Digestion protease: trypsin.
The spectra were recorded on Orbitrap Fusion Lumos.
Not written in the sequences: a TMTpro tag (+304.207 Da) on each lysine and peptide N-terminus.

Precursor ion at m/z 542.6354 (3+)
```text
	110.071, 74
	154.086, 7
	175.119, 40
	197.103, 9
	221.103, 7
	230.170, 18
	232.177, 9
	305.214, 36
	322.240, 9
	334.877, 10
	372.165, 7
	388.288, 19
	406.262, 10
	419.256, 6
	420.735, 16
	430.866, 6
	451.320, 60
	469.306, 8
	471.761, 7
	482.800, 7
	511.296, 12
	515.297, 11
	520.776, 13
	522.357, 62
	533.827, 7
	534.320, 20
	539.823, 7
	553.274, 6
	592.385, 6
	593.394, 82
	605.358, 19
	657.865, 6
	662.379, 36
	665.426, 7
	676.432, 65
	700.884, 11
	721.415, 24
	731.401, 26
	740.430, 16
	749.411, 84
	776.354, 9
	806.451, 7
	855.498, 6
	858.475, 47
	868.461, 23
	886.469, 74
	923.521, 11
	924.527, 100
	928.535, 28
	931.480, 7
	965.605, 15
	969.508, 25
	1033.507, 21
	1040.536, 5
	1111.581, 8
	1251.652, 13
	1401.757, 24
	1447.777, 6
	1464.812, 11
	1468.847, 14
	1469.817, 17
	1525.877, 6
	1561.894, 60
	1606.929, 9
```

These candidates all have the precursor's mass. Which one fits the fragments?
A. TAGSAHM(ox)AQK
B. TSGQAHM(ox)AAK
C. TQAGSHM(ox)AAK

Chosen: C (TQAGSHM(ox)AAK).

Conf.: 0.99
Peak identities: 110.071 -> imm. H, 305.214 -> tag ion, 406.262 -> b1, 451.320 -> y1, 522.357 -> y2, 534.320 -> b2, 593.394 -> y3, 605.358 -> b3, 662.379 -> b4, 676.432 -> y4-CH4SO, 721.415 -> a5, 731.401 -> b5-H2O, 740.430 -> y4, 749.411 -> b5, 858.475 -> a6, 868.461 -> b6-H2O, 886.469 -> b6, 969.508 -> b7-CH4SO, 1033.507 -> b7, 1111.581 -> b9-CH4SO